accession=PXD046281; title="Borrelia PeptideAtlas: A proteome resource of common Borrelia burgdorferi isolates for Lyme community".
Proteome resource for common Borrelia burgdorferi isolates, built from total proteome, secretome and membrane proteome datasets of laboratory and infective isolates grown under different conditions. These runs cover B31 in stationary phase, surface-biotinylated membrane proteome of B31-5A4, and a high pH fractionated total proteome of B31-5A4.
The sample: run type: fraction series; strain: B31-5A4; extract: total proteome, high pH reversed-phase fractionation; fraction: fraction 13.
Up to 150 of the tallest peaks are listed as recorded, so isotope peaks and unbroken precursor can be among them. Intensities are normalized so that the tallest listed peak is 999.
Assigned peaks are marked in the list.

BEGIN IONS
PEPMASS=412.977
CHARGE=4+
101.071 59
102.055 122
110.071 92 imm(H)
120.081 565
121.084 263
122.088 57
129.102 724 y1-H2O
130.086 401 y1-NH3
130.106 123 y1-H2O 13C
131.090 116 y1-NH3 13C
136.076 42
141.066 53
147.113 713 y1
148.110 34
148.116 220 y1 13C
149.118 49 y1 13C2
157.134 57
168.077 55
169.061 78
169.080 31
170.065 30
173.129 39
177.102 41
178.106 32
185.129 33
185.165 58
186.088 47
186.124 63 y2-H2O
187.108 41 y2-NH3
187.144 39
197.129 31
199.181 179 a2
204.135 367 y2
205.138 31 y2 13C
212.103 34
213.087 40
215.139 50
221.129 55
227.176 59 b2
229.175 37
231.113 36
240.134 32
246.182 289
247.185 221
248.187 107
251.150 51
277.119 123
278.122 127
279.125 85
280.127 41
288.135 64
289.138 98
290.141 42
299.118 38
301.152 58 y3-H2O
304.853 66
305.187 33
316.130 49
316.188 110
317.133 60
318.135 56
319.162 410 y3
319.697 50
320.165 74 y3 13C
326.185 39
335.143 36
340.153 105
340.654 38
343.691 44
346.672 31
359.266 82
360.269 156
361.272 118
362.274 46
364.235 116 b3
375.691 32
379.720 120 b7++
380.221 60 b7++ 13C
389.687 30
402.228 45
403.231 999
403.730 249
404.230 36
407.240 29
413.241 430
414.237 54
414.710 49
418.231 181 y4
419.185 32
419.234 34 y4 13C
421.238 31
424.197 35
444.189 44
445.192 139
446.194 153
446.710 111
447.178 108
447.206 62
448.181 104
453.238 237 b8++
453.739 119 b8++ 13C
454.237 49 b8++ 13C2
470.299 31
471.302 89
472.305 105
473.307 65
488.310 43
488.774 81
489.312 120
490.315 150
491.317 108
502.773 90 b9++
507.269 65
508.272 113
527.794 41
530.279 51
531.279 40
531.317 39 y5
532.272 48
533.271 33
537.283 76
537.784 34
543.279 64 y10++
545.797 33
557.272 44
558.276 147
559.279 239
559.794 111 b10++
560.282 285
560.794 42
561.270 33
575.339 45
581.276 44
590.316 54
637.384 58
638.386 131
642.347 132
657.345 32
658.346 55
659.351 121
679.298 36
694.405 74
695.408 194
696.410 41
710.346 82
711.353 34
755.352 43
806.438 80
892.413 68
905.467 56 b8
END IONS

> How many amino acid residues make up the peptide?
The peptide is 15 residues long.

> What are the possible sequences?
LIHLSHGM[Oxidation]VNLVDGK (high)